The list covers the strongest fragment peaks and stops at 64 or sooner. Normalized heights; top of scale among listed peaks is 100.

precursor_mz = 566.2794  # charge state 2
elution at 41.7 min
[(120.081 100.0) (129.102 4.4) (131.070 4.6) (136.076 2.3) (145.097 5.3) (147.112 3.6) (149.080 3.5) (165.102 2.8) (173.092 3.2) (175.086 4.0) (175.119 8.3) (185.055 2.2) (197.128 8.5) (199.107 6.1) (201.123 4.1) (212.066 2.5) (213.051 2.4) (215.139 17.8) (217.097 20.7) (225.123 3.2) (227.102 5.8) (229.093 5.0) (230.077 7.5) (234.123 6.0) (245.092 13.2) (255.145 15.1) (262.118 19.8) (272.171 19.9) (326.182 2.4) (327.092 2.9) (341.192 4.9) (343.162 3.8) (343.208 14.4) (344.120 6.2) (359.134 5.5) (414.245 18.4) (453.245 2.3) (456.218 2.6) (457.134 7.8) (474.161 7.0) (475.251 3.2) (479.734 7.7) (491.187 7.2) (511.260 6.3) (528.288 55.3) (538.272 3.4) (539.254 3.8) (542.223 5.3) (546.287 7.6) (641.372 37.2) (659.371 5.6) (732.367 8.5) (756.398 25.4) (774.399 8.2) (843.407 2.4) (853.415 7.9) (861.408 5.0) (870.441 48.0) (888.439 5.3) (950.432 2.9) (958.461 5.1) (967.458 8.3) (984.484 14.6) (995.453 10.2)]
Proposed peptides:
  FNNDINAAPR - 99%
Chemical formula: C48H74N16O16
Calculated mass: 1130.5469 Da
Error: -2.3 ppm
Explained intensity: 69%
Bond coverage: 9 of 9
From protein: SART-1 family protein DOT2 (AXG93_4776s1070, A0A176VUA6)
Residues: 445-454
Species: Marchantia polymorpha
Observed mass: 1130.544 Da
Order taken from the database: none
Peak identities: 120.081 [F immonium] | 175.119 [y1] | 229.093 [int NN] | 230.077 [int ND] | 234.123 [a2] | 245.092 [b2-NH3] | 255.145 [y2-NH3] | 262.118 [b2] | 272.171 [y2] | 326.182 [y3-NH3] | 343.162 [int NDI] | 343.208 [y3] | 344.120 [int NND] | 359.134 [b3-NH3] | 414.245 [y4] | 474.161 [b4-NH3] | 491.187 [b4] | 511.260 [y5-NH3] | 528.288 [y5] | 641.372 [y6] | 756.398 [y7] | 853.415 [y8-NH3] | 870.441 [y8] | 967.458 [y9-NH3] | 984.484 [y9]

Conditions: Origin (species): Marchantia polymorpha. Digestion protease: trypsin. The measurements used Orbitrap Exploris 480 as the mass spectrometer and HCD for fragmentation.